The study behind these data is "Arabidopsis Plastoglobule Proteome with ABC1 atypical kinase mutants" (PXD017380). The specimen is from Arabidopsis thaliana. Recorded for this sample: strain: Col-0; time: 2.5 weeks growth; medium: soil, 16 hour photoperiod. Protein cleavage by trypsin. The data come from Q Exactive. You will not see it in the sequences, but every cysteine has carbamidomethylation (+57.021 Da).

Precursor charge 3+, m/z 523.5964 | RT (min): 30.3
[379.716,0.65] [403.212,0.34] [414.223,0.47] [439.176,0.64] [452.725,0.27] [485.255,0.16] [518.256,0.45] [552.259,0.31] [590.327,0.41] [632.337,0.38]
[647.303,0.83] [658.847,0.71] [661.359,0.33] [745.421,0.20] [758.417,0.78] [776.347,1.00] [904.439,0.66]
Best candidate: DHWLLKEEDIDR, very strong, 99%
Formula: C69H105N19O23
Calculated mass: 1567.7631 Da
Bond coverage: 8 of 11
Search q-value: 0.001
Observed mass: 1567.767 Da
Ions assigned:
[379.716,0.65](none) [403.212,0.34](none) [414.223,0.47](none) [439.176,0.64](b3) [452.725,0.27](y7^2) [485.255,0.16](y11^3) [518.256,0.45](y4) [552.259,0.31](b4) [590.327,0.41](none) [632.337,0.38](none)
[647.303,0.83](y5) [658.847,0.71](y10^2) [661.359,0.33](none) [745.421,0.20](none) [758.417,0.78](none) [776.347,1.00](y6) [904.439,0.66](y7)